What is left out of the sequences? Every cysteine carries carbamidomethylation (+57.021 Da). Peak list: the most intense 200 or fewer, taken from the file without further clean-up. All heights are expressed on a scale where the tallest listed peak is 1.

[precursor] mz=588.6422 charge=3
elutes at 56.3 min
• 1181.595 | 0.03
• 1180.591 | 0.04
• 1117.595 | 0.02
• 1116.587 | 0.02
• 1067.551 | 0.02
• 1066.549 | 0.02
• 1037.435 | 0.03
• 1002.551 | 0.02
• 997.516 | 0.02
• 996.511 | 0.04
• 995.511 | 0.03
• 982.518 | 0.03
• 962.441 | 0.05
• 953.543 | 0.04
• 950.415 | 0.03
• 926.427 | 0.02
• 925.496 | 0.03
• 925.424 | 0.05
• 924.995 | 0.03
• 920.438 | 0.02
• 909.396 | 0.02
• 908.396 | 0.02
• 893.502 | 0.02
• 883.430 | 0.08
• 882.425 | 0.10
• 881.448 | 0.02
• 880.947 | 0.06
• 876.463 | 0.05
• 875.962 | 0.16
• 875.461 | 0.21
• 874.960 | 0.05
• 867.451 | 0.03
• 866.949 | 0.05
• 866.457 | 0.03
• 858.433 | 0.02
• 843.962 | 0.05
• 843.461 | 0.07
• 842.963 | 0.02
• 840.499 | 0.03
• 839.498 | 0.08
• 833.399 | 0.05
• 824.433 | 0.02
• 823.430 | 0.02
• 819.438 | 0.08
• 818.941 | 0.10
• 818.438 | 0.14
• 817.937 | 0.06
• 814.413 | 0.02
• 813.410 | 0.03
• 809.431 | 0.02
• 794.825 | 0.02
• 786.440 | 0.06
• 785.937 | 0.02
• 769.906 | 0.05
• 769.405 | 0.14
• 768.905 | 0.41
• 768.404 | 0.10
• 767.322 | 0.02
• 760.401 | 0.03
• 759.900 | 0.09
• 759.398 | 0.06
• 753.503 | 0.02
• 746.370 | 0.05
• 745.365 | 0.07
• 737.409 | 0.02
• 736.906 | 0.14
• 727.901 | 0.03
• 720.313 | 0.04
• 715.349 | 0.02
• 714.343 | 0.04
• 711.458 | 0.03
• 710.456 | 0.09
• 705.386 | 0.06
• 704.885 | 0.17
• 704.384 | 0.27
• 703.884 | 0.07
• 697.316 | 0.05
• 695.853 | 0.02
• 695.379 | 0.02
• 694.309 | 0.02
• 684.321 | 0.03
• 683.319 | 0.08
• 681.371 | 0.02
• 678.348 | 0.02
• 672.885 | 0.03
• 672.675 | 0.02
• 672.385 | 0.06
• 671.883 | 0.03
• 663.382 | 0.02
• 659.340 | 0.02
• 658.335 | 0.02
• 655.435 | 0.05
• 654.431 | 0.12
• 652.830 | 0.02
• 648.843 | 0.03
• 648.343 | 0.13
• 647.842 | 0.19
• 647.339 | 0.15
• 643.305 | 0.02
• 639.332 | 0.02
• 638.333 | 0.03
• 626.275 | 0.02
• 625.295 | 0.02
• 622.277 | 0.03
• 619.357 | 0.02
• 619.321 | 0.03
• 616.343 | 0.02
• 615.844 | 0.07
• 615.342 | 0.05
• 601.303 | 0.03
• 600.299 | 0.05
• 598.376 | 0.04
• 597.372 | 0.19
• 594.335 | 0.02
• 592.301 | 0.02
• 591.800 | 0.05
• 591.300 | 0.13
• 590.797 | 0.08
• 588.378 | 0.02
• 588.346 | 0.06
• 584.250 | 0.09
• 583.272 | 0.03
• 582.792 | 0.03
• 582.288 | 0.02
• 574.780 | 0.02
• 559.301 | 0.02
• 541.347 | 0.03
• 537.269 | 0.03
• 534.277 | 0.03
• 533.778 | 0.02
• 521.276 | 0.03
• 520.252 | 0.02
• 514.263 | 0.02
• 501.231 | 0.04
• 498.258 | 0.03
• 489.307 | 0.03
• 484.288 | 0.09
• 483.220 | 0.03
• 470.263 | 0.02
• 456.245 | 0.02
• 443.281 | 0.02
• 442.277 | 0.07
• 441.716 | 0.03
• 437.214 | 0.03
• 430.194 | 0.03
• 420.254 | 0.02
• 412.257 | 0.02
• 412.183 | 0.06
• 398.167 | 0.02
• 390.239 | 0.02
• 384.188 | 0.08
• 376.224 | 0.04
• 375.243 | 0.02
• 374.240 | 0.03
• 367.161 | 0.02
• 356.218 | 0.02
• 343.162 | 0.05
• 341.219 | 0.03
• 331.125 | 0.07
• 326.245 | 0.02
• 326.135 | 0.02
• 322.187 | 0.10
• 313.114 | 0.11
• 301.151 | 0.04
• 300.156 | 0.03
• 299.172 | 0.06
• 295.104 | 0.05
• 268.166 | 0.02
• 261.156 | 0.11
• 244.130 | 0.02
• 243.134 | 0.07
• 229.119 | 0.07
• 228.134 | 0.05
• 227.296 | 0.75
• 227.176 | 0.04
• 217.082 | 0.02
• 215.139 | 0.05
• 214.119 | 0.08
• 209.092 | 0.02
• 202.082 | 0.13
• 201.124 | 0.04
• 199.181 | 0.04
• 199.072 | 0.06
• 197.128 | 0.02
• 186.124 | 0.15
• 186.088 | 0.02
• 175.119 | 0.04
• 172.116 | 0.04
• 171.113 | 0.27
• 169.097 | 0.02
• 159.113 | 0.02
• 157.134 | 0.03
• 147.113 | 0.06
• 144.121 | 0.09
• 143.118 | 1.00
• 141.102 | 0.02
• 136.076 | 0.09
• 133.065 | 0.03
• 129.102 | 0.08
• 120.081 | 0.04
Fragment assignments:
120.08: Imm-F
175.12: y1
322.19: y2
420.25: b7(2+)
437.21: y3
484.29: b4
520.25: y4-CH4SO
584.25: y4
597.37: b5
598.38: b5 iso1
619.32: y5-CH4SO
683.32: y5
684.32: y5 iso1
710.46: b6
711.46: b6 iso1
839.50: b7
840.50: b7 iso1
908.40: y7-NH3
909.40: y7-NH3 iso1
925.42: y7
926.43: y7 iso1
953.54: b8
1037.44: y8-NH3
Best match: IRVDIIENQVM[Oxidation]DFR (90%)
Share of listed intensity explained: 10%; Cleavages seen: 10 of 13; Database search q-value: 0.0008; Source protein: Glutathione S-transferase Mu 3 (GSTM3, P21266); Position in protein: 99-112; Species: Homo sapiens; Neutral mass: 1762.905 Da; Order taken from the database: I1-D4

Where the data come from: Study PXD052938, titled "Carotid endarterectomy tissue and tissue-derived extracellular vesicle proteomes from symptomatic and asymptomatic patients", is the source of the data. Source species: Homo sapiens. Protease used: trypsin. Spectra were acquired by HCD fragmentation; the instrument was Orbitrap Exploris 480.